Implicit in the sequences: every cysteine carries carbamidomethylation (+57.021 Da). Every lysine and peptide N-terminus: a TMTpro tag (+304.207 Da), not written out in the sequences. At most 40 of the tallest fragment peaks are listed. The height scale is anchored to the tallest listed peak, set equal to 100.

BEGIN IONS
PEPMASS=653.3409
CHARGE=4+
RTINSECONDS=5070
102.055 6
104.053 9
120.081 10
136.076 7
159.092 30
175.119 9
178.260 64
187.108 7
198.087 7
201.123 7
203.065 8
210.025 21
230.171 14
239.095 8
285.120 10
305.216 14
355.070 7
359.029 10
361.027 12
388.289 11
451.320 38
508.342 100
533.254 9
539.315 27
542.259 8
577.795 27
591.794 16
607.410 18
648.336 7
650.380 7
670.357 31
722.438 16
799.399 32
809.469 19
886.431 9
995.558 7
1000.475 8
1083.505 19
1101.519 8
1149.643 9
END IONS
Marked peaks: y1 +K at 451.320 | y2 +G at 508.342 | y3 +V at 607.410 | y4 +D at 722.438 | y5 +S at 809.469 | y6 +W at 995.558 | b2 +SF at 539.315 | b3 +M at 670.357 | b4 +E at 799.399 | b5 +S at 886.431 | b7 +GG at 1000.475 | b8 +T at 1101.519 | b8-H2O at 1083.505 | int TV at 201.123 | int SD at 203.065 | E immonium at 102.055 | M immonium at 104.053 | F immonium at 120.081 | W immonium at 159.092 | whole tag at 305.216
Best match: SFMESGGTVLSTNWSDVGK
Confidence: near certain
Modified residues: only the fixed ones; Elemental formula: C102[13C]14H182N24[15N]4O37S; Mass error: +2.0 ppm; Matched intensity: 61%; Bonds covered: 12 of 18; Protein match: Protein SGT1 homolog (Sugt1, Q9CX34)

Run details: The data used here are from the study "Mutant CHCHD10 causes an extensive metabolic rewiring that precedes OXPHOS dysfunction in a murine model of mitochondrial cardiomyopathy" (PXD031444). The biological source of the sample is Mus musculus. Conditions of this sample: material: heart. The digestion used trypsin. The spectra come from Orbitrap Fusion Lumos, and fragmentation was by HCD.